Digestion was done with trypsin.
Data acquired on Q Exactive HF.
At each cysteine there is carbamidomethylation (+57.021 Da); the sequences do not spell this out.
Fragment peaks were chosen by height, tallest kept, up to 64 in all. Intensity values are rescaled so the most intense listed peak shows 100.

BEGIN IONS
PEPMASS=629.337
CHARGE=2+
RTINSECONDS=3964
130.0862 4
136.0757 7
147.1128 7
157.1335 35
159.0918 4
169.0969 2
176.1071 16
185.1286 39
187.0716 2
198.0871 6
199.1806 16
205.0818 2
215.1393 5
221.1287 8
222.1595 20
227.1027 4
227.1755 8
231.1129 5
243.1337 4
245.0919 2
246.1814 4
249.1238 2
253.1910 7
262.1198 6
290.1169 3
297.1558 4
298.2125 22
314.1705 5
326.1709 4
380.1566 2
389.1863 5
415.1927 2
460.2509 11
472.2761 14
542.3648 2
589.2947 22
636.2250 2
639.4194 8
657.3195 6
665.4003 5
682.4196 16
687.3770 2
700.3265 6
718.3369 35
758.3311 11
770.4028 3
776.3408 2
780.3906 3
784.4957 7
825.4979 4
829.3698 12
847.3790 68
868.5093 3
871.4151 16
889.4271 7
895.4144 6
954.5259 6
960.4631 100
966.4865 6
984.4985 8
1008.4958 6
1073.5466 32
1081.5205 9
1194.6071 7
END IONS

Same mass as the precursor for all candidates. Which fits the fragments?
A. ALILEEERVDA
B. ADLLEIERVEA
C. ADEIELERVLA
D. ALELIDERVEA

Which one? A, ALILEEERVDA. Per candidate, the matched b and y ions number 10 for A, 1 for B, 1 for C and 4 for D.

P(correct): 0.99
Peak assignments: 205.08 is y2+; 460.25 is y4+; 589.29 is y5+; 718.34 is y6+; 847.38 is y7+; 960.46 is y8+; 1073.55 is y9+; 185.13 is b2+; 298.21 is b3+; 954.53 is b8+; 187.07 is y2-H2O+; 700.33 is y6-H2O+; 829.37 is y7-H2O+; 415.19 is y7-H2O++; 157.13 is a2+; 199.18 is int LI-CO; 215.14 is int LE-CO; 227.18 is int LI; 243.13 is int LE